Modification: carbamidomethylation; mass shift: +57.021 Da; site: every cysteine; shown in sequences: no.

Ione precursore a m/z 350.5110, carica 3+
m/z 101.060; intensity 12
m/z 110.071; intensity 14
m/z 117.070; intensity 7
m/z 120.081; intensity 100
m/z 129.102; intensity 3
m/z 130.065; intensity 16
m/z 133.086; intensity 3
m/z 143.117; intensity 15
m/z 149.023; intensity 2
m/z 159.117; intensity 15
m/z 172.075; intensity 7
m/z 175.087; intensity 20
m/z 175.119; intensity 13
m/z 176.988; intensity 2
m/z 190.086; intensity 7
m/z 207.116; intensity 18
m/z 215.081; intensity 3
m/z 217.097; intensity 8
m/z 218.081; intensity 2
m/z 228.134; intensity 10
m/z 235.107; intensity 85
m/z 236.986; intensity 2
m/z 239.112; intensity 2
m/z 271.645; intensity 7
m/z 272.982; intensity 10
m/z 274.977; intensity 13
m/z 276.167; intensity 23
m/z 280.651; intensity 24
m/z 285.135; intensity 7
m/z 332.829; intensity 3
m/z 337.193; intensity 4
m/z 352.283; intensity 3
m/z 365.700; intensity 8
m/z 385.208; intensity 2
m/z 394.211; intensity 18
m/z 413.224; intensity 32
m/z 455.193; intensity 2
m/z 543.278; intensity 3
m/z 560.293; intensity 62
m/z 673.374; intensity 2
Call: DFGGIFHTR (99%)
PTMs: none; Error: +2.0 ppm; Cleavages seen: 7 of 8; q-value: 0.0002; Protein's organism: Homo sapiens; Order not shown by the fragments: D1-F2
Labelled peaks: 120.081 (F immonium); 235.107 (a(2)); 560.293 (y(4)); 413.224 (y(3)); 280.651 (y(4)++); 276.167 (y(2)); 394.211 (y(7)++); 207.116 (y(3)++); 110.071 (H immonium); 175.119 (y(1)); 228.134 (int GGI); 365.700 (y(6)++); 285.135 (int FH); 271.645 (y(4)-H2O++); 337.193 (y(5)++); 673.374 (y(5)); 385.208 (y(7)-H2O++); 239.112 (int HT)

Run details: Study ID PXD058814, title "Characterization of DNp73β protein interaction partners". The sample derives from Homo sapiens. Sample details: strain: Saos-2; material: cells; genotype: adenoviral overexpression of DNp73beta; extract: co-immunoprecipitate. Proteins were proteolysed with trypsin. Note that the data were acquired on Q Exactive HF with HCD fragmentation.